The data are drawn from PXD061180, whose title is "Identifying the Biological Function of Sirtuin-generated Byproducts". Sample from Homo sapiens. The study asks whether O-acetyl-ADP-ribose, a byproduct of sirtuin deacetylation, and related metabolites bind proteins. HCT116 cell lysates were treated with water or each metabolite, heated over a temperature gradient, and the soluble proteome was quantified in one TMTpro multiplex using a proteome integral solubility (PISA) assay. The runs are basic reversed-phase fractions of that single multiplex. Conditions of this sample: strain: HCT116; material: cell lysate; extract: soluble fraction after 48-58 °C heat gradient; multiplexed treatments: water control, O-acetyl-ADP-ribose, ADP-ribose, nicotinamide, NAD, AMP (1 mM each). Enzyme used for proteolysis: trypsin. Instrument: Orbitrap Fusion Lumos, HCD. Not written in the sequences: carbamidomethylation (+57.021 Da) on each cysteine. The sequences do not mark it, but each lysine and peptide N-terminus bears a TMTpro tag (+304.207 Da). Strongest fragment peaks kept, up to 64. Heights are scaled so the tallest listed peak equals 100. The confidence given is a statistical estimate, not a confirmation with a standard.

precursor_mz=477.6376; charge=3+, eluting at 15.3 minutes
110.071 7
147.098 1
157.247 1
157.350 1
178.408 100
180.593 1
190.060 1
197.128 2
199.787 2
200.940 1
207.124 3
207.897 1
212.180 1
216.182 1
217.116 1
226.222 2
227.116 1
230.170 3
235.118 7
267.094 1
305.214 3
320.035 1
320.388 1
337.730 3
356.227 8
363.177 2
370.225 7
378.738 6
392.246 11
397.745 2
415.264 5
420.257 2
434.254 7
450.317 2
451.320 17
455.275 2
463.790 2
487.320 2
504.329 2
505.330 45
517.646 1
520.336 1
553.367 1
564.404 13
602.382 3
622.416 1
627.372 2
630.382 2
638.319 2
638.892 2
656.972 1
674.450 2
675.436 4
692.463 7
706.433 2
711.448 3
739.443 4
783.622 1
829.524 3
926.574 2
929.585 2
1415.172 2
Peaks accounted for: [(110.07, "immonium H"), (207.12, "internal PH-CO"), (235.12, "internal PH"), (305.21, "whole tag"), (363.18, "internal PHQ"), (370.23, "b4(2+)"), (392.25, "b1"), (415.26, "y4(2+)"), (434.25, "b5(2+)"), (451.32, "y1"), (455.28, "y5-NH3(2+)"), (463.79, "y5(2+)"), (487.32, "b2-H2O"), (505.33, "b2"), (520.34, "y6(2+)"), (564.40, "y2"), (602.38, "b3"), (674.45, "y3-H2O"), (675.44, "y3-NH3"), (692.46, "y3"), (711.45, "a4"), (739.44, "b4"), (829.52, "y4"), (926.57, "y5")]
Interpretation: SLPHQIK (prob. 0.99)
Elemental formula: C53[13C]14H113N13[15N]4O16; Mass error: +0.5 ppm; Bond coverage: 6 of 6; Neutral mass: 1429.891 Da; Residues the ladder does not order: none